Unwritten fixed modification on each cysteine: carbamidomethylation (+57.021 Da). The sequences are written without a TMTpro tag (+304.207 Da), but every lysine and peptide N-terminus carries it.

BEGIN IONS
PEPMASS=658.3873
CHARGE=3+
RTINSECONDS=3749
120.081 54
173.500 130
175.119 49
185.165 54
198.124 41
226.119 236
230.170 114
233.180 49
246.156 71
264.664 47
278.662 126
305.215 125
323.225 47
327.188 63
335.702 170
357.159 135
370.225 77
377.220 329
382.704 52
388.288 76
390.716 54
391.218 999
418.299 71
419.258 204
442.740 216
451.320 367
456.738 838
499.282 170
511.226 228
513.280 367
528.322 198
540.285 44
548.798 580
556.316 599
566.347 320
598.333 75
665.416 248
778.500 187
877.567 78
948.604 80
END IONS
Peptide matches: {"NHPQMIAVLVDK": "99%"}
Calculated monoisotopic mass: 1972.1425 Da
Precursor mass error: -1.2 ppm
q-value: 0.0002
From protein: Nuclear cap-binding protein subunit 1 (Ncbp1, Q56A27)
Protein positions: 596-607
Stretches of unproven order: none
What each peak is: 198.124 int. PQ-CO; 226.119 int. PQ; 278.662 b(2)++; 305.215 intact tag; 327.188 b(3)++; 357.159 int. PQM; 382.704 b(4)-NH3++; 391.218 b(4)++; 419.258 b(1); 451.320 y(1); 456.738 b(5)++; 513.280 b(6)++; 528.322 a(2); 540.285 b(7)-NH3++; 548.798 b(7)++; 556.316 b(2); 566.347 y(2); 598.333 b(8)++; 665.416 y(3); 778.500 y(4); 877.567 y(5); 948.604 y(6)

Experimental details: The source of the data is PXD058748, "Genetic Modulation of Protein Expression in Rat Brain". organism=Rattus norvegicus. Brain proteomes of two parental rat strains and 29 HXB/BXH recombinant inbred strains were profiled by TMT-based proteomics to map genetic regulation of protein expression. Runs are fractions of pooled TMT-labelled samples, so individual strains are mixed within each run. Sample details: material: whole brain. Enzymatic digestion was performed using trypsin. Mass spectrometer: Orbitrap Fusion. Fragmentation method: HCD.